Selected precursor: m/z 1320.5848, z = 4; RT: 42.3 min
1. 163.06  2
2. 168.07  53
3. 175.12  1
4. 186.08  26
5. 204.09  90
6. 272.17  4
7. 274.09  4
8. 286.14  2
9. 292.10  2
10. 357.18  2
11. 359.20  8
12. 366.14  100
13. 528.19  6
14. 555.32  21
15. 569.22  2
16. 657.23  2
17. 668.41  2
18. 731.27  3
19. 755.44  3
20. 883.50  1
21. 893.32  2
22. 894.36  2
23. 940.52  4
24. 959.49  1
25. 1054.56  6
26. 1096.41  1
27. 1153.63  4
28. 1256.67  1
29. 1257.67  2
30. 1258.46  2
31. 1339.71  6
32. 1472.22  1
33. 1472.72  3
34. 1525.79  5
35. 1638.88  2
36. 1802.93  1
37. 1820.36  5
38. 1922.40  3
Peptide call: unassigned

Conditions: The digest was prepared with trypsin. Fragmentation was done with HCD.